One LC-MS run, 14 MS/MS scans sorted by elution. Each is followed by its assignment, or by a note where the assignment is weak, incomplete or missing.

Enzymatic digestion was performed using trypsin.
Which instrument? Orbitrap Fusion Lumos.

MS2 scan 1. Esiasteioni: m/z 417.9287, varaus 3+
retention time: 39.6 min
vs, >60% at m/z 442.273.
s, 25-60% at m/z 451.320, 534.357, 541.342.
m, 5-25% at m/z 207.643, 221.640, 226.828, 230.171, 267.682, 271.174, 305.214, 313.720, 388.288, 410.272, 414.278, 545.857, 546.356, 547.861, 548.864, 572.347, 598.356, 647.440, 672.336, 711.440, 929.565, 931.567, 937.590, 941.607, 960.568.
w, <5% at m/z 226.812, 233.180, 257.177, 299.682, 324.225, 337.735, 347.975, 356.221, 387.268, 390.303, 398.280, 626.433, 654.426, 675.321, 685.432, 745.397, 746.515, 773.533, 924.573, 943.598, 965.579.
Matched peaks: 221.640: y4^2+, 271.174: y5^2+, 299.682: y6^2+, 305.214: intact tag, 356.221: y7^2+, 442.273: y4, 541.342: y5, 598.356: y6, 711.440: y7
Possible peptides:
1) (tmtpro)-YALGVGPLR isolated at M+2 55%
Measured neutral mass: 1250.764 Da (M+2 peak)

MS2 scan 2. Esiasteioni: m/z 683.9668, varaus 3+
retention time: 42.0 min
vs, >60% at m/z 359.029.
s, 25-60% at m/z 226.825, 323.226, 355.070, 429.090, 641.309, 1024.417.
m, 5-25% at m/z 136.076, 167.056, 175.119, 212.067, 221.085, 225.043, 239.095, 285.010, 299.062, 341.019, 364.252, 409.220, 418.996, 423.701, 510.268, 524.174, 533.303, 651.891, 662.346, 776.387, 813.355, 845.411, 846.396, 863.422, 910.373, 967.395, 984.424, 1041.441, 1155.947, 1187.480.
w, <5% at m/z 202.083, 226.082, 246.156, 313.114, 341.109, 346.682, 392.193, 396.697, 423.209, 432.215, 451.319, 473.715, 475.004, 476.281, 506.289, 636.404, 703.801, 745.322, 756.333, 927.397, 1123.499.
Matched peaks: none made
Possible peptides: no reliable match
Measured neutral mass: 2048.879 Da

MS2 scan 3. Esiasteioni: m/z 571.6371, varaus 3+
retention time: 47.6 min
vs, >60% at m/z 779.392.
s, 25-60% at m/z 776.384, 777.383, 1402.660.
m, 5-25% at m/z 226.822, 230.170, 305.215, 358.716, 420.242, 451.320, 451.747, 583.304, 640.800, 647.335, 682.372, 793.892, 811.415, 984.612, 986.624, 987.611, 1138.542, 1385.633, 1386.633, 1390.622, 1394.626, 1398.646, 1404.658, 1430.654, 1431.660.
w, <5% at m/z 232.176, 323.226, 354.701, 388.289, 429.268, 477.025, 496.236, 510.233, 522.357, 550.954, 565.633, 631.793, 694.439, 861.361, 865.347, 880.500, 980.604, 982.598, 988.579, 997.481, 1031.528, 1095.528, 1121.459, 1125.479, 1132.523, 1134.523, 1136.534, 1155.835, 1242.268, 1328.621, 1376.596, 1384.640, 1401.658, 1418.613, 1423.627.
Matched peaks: 305.215: intact tag, 420.242: b1, 451.320: y1, 451.747: y6^2+, 522.357: y2, 565.633: precursor-18^3+, 583.304: b2, 647.335: y9^2+, 682.372: b3, 694.439: y4, 811.415: b4, 1031.528: y7
Possible peptides:
1) (tmtpro)-DYVEGETAAK(tmtpro) with a sodium ion in place of a proton (+21.982 Da); the site is not settled 40%
Measured neutral mass: 1711.889 Da

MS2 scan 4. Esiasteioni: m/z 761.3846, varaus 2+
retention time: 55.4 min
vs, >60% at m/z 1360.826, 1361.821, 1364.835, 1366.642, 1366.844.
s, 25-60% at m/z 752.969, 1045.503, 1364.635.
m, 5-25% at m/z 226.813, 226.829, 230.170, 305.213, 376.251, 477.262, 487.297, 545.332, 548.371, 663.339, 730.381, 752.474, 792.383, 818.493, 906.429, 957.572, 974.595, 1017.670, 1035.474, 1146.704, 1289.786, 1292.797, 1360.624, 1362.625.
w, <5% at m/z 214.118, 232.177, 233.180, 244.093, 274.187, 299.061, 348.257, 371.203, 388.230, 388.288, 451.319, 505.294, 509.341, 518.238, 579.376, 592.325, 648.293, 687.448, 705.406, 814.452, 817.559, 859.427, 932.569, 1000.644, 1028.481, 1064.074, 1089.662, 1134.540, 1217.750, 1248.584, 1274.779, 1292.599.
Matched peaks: 274.187: y2, 305.213: intact tag, 371.203: y3-17, 388.230: y3, 477.262: b2, 487.297: y4, 663.339: b3, 730.381: y6, 792.383: b4, 859.427: y7, 906.429: b5, 1028.481: y8-17, 1035.474: b6, 1045.503: y8, 1134.540: b7, 1248.584: b8
Possible peptides:
1) (tmtpro)-GDWQ(deam)NEVNVR 90%
Mass error: +0.2 ppm; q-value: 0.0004; Measured neutral mass: 1520.755 Da

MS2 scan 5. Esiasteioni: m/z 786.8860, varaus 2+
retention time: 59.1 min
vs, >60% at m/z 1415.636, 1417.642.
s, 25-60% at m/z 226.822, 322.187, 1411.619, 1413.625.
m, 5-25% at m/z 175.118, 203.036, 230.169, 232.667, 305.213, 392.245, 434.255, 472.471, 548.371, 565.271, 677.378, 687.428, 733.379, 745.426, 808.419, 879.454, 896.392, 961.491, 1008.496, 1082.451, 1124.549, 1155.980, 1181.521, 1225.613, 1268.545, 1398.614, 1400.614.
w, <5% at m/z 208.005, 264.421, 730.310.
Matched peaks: 175.118: y1, 305.213: intact tag, 322.187: y2, 392.245: b1, 565.271: y4, 677.378: b4, 808.419: b5, 879.454: b6, 896.392: y7, 1008.496: b7, 1082.451: y9, 1181.521: y10
Possible peptides:
1) (tmtpro)-SVGEMAENQ(deam)FR 85%
2) (tmtpro)-SVGEMAEN(deam)QFR 15%
Mass error: -0.0 ppm; Measured neutral mass: 1571.757 Da

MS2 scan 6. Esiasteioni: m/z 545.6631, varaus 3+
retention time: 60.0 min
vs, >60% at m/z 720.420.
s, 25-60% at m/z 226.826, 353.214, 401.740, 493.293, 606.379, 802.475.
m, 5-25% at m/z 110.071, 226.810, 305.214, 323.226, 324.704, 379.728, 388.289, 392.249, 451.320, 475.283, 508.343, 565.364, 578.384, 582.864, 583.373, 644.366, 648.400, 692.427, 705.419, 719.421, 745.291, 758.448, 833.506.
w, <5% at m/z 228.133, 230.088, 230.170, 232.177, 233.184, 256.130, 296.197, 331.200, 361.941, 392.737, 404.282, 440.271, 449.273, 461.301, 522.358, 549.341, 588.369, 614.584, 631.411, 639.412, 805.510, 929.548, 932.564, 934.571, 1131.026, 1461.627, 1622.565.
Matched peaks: 228.133: int(LN), 305.214: intact tag, 324.704: y4^2+, 353.214: y5^2+, 392.249: b1, 392.737: y6-18^2+, 401.740: y6^2+, 449.273: y7-18^2+, 451.320: y1, 475.283: b2-18, 493.293: b2, 508.343: y2, 565.364: y3, 578.384: a3, 588.369: b3-18, 606.379: b3, 648.400: y4, 692.427: a4, 705.419: y5, 720.420: b4, 802.475: y6, 805.510: a5, 833.506: b5
Possible peptides:
1) (tmtpro)-STLNIPGT(-h2o)GGK(tmtpro) 90%
Mass error: +1.6 ppm; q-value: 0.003; Measured neutral mass: 1633.967 Da

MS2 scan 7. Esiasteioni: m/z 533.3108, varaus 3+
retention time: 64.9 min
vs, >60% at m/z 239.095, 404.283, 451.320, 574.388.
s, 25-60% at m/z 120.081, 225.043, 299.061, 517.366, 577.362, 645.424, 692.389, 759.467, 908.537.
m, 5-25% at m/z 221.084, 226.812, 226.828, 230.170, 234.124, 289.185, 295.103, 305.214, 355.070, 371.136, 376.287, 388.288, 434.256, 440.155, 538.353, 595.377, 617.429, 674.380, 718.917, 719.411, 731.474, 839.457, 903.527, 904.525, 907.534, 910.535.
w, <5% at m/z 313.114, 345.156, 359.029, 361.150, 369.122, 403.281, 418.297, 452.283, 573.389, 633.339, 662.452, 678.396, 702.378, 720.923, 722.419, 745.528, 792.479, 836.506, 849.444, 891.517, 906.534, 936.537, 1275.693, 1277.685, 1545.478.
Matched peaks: none made
Possible peptides: no confident match
Measured neutral mass: 1596.911 Da

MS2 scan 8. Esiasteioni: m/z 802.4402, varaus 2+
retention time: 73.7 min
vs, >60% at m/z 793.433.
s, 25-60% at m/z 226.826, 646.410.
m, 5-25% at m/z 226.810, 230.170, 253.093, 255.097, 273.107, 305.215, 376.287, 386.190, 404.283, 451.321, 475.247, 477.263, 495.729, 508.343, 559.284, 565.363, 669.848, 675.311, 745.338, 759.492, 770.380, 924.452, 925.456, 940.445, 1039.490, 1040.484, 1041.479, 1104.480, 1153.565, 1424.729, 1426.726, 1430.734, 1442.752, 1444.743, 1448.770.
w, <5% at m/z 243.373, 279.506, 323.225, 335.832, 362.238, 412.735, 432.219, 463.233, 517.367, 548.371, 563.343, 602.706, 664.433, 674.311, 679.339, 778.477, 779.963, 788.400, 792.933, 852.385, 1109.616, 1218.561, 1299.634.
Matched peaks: 305.215: intact tag, 362.238: b1, 451.321: y1, 477.263: b2, 508.343: y2, 565.363: y3, 664.433: y4, 679.339: b3, 778.477: y5, 793.433: precursor-18^2+, 940.445: b5, 1153.565: b8
Possible peptides:
1) (tmtpro)-GDW(ox)FNVGGK(tmtpro) 75%
Measured neutral mass: 1602.866 Da

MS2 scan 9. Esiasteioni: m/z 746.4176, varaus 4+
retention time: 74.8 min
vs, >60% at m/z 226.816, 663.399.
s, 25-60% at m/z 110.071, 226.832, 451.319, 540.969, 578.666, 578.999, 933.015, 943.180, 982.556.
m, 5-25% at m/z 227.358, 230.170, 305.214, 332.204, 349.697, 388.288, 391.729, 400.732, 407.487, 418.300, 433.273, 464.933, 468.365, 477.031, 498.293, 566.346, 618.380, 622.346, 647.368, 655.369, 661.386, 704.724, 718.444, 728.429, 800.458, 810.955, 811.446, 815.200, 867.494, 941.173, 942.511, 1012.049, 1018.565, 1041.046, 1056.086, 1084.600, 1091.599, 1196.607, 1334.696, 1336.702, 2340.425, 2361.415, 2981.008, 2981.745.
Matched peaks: 110.071: imm H, 305.214: intact tag, 332.204: y3^2+, 349.697: b3^2+, 391.729: y4-18^2+, 400.732: y4^2+, 433.273: b1, 451.319: y1, 464.933: b6^3+, 540.969: b8^3+, 566.346: y2, 578.666: b9^3+, 578.999: b9^3+ 13C, 622.346: b10^3+, 655.369: b11^3+, 663.399: y3, 800.458: y4, 810.955: b8^2+, 867.494: b9^2+, 933.015: b10^2+, 982.556: b11^2+, 1018.565: y6, 1056.086: b12^2+, 1091.599: b13^2+
Possible peptides:
1) (tmtpro)-QHQFDK(tmtpro)VELMVFAHPDK(tmtpro) isolated at M+1 99%
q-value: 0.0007; Measured neutral mass: 2981.641 Da (M+1 peak)

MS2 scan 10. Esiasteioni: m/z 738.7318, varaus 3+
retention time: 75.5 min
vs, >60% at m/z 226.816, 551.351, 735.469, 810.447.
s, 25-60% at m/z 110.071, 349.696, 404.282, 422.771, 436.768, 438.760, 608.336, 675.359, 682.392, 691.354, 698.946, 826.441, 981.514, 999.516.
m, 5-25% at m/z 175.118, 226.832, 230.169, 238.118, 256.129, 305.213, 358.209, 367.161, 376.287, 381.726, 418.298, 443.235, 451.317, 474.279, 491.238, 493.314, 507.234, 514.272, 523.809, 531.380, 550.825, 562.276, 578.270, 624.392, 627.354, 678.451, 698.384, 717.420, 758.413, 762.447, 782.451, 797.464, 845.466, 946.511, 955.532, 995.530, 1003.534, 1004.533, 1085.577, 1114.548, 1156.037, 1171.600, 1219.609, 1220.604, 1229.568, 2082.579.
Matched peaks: 110.071: imm H, 175.118: y1, 305.213: intact tag, 418.298: b1, 436.768: b5^2+, 493.314: b6^2+, 531.380: b2, 550.825: b7^2+, 608.336: b8^2+, 678.451: b3, 735.469: b4, 758.413: y6, 981.514: y8-18, 999.516: y8, 1114.548: y9, 1229.568: y10
Possible peptides:
1) (tmtpro)-ILFGHLDDP(ox)QNQELVR 75%
Measured neutral mass: 2213.174 Da

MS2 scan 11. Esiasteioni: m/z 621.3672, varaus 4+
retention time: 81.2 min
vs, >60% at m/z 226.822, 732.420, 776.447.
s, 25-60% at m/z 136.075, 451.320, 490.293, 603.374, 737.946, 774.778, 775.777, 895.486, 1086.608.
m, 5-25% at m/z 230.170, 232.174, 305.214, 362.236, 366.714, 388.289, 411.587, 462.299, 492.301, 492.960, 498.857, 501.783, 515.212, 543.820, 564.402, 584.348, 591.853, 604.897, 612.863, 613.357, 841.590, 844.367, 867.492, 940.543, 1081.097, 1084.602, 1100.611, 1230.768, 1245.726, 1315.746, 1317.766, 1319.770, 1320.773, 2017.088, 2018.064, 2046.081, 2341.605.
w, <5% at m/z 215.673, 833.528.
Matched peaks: 136.075: imm Y, 305.214: intact tag, 362.236: b1, 451.320: y1, 462.299: a2, 490.293: b2, 492.301: y7^3+, 498.857: y3^2+, 564.402: y2, 584.348: y9^3+, 603.374: b3, 732.420: b4, 737.946: y7^2+, 867.492: a5, 895.486: b5, 940.543: y10^2+, 1230.768: y5
Possible peptides:
1) (tmtpro)-GQIEYIPFPDK(tmtpro)LK(tmtpro) with a sodium ion in place of a proton (+21.982 Da); the site is not settled 90%
Measured neutral mass: 2481.440 Da

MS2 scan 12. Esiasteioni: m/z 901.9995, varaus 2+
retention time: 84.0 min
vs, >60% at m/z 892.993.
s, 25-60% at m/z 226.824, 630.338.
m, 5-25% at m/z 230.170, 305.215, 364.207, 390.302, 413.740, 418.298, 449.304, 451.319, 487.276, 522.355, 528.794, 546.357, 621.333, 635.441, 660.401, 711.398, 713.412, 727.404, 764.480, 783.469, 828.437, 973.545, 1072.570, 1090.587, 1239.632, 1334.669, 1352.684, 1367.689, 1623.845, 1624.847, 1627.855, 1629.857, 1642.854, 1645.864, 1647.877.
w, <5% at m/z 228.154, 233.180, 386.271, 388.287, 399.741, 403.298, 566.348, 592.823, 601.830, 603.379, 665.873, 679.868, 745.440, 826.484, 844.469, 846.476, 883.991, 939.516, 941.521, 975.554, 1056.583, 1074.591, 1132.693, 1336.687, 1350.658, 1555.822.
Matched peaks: 305.215: intact tag, 390.302: a1, 418.298: b1, 451.319: y1, 546.357: b2, 566.348: y2, 603.379: b3, 660.401: b4, 713.412: y3, 828.437: y4, 844.469: b5-18, 892.993: precursor-18^2+, 941.521: y5, 975.554: b6, 1072.570: b7-18, 1090.587: b7, 1239.632: y8-18, 1334.669: b9-18, 1352.684: b9, 1367.689: y9-18
Possible peptides:
1) (tmtpro)-IQGGW(ox)LDFDK(tmtpro) 70%
Measured neutral mass: 1801.984 Da

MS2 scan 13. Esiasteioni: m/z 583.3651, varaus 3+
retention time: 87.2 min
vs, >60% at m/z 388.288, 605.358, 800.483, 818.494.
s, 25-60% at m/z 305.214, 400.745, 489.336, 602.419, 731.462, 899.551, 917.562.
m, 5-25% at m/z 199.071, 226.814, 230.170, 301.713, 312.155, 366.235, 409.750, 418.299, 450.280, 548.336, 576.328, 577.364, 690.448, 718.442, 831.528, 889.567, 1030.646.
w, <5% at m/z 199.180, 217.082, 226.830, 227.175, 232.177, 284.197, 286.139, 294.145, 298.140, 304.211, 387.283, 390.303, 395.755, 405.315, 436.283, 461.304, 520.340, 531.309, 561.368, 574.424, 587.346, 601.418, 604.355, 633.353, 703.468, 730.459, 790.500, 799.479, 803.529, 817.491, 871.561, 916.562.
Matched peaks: 199.071: int(ES-18), 199.180: int(LL-28), 217.082: int(ES), 227.175: int(LL), 284.197: int(LLG), 305.214: intact tag, 390.303: a1, 418.299: b1, 489.336: b2, 531.309: y2-17, 548.336: y2, 574.424: a3, 577.364: precursor-18^3+, 587.346: y3-18, 602.419: b3, 605.358: y3, 703.468: a4, 718.442: y4, 731.462: b4, 790.500: a5, 800.483: b5-18, 818.494: b5, 831.528: y5, 889.567: a6, 899.551: b6-18, 917.562: b6, 1030.646: b7
Possible peptides:
1) (tmtpro)-IALESVLLGD(-h2o)K(tmtpro) 90%
Mass error: -0.3 ppm; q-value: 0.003; Measured neutral mass: 1747.073 Da

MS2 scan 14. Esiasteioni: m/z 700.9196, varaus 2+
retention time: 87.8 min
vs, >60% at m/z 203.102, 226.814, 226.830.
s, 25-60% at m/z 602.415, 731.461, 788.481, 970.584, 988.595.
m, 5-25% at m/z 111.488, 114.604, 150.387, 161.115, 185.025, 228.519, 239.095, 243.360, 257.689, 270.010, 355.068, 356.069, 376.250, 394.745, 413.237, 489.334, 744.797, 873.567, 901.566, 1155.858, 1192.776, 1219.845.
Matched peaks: 203.102: y2, 376.250: b1, 413.237: y4, 489.334: b2, 602.415: b3, 731.461: b4, 788.481: b5, 873.567: a6, 901.566: b6, 970.584: b7-18, 988.595: b7
Possible peptides:
1) (tmtpro)-ALLEGLSPLPS 99%
Mass error: -0.1 ppm; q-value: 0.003; Measured neutral mass: 1399.825 Da; Cleavage: one end was not made by the enzyme